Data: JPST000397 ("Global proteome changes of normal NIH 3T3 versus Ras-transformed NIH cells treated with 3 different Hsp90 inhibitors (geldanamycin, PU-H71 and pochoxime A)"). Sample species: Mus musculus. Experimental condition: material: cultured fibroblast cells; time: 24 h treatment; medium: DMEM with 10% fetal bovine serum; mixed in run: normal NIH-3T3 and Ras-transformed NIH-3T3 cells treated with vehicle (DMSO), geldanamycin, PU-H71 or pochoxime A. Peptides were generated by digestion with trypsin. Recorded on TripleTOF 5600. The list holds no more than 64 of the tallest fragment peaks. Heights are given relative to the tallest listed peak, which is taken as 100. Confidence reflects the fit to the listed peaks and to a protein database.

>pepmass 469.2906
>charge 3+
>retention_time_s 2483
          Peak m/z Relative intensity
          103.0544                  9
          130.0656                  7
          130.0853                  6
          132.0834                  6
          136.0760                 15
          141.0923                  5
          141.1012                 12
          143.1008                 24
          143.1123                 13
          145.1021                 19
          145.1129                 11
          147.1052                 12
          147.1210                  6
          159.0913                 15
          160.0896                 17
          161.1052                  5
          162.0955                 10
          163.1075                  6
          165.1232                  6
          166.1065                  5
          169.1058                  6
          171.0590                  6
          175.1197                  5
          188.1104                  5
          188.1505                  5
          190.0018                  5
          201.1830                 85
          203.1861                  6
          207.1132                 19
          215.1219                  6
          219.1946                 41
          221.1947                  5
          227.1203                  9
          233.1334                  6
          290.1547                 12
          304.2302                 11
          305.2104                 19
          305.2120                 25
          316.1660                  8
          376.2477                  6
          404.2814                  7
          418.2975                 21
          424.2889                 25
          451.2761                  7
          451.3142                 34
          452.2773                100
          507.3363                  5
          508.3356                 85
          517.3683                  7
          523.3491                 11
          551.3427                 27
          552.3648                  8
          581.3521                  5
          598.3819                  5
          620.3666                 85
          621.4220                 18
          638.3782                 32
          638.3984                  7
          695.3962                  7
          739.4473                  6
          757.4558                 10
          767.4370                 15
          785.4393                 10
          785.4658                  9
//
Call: (itraq8)-FVSFLGK(itraq8)
Posterior probability: 0.99
Alternative assignments: nothing close
Modifications: an iTRAQ 8-plex tag on the N-terminus and an iTRAQ 8-plex tag on K7
Chemical formula: C54[13C]14H108N14[15N]2O15
Calculated mass: 1404.8590 Da
Cleavages seen: 6 of 6
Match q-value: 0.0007
Source protein: Importin subunit alpha-1 (Kpna2, P52293)
Protein positions: 124-130
Species: Mus musculus
Neutral mass: 1404.850 Da
Interpreted peaks: {"b1+": 452.2773, "b3-H2O+": 620.3666, "y2+": 508.3356, "y1+": 451.3142, "b3+": 638.3782, "b2+": 551.3427, "a1+": 424.2889, "intact tag": 305.2104, "y3+": 621.4220, "b4-H2O+": 767.4370, "a2+": 523.3491, "b4+": 785.4393}